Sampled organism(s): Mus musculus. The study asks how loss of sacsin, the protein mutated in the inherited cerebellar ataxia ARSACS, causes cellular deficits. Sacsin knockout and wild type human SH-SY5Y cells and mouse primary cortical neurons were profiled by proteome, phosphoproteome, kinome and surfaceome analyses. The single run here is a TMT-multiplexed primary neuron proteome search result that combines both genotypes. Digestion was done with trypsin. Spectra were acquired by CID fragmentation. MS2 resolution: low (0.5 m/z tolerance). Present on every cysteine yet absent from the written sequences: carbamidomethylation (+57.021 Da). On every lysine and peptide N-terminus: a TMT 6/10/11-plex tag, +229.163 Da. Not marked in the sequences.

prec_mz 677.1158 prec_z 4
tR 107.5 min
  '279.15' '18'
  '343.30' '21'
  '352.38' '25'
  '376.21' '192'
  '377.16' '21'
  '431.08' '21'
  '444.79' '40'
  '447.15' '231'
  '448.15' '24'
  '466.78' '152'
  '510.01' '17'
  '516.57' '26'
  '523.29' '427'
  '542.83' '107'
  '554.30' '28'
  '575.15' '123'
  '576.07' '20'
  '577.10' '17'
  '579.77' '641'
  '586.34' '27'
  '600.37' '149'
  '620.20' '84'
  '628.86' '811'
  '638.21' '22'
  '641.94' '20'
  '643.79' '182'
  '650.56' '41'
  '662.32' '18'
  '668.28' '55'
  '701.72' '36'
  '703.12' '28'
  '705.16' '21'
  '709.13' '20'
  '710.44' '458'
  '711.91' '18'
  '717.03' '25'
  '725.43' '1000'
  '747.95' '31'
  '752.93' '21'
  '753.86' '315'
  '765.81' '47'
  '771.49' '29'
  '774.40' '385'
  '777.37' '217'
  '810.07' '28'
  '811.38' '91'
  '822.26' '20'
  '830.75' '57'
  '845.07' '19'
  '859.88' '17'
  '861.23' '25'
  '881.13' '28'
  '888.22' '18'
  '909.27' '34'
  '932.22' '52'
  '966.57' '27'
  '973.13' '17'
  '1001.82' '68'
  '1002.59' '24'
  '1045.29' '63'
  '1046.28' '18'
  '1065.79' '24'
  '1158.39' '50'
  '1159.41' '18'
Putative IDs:
1) NNQFQALLQYGDPVNAQQAK [99%]
Mass error: +0.1 ppm
Explained intensity: 84%
Observed mass: 2704.434 Da
Ion assignments:
  '279.15' '18' [unassigned]
  '343.30' '21' [unassigned]
  '352.38' '25' [unassigned]
  '376.21' '192' [y1]
  '377.16' '21' [y1 M+1]
  '431.08' '21' [unassigned]
  '444.79' '40' [unassigned]
  '447.15' '231' [y2]
  '448.15' '24' [y2 M+1]
  '466.78' '152' [b6^2]
  '510.01' '17' [unassigned]
  '516.57' '26' [unassigned]
  '523.29' '427' [b7^2]
  '542.83' '107' [y8^2]
  '554.30' '28' [unassigned]
  '575.15' '123' [y3]
  '576.07' '20' [y3 M+1]
  '577.10' '17' [unassigned]
  '579.77' '641' [b8^2]
  '586.34' '27' [unassigned]
  '600.37' '149' [y9^2]
  '620.20' '84' [y10-NH3^2 or y10-H2O^2]
  '628.86' '811' [y10^2]
  '638.21' '22' [unassigned]
  '641.94' '20' [unassigned]
  '643.79' '182' [b9^2]
  '650.56' '41' [unassigned]
  '662.32' '18' [unassigned]
  '668.28' '55' [unassigned]
  '701.72' '36' [unassigned]
  '703.12' '28' [y4]
  '705.16' '21' [unassigned]
  '709.13' '20' [unassigned]
  '710.44' '458' [y11^2]
  '711.91' '18' [unassigned]
  '717.03' '25' [unassigned]
  '725.43' '1000' [b10^2]
  '747.95' '31' [unassigned]
  '752.93' '21' [unassigned]
  '753.86' '315' [b11^2]
  '765.81' '47' [unassigned]
  '771.49' '29' [unassigned]
  '774.40' '385' [y5 or y12^2]
  '777.37' '217' [unassigned]
  '810.07' '28' [unassigned]
  '811.38' '91' [b12^2]
  '822.26' '20' [unassigned]
  '830.75' '57' [y13^2]
  '845.07' '19' [unassigned]
  '859.88' '17' [unassigned]
  '861.23' '25' [b5]
  '881.13' '28' [unassigned]
  '888.22' '18' [unassigned]
  '909.27' '34' [b14^2]
  '932.22' '52' [b6]
  '966.57' '27' [unassigned]
  '973.13' '17' [unassigned]
  '1001.82' '68' [b16^2]
  '1002.59' '24' [unassigned]
  '1045.29' '63' [b7]
  '1046.28' '18' [b7 M+1]
  '1065.79' '24' [unassigned]
  '1158.39' '50' [b8]
  '1159.41' '18' [b8 M+1]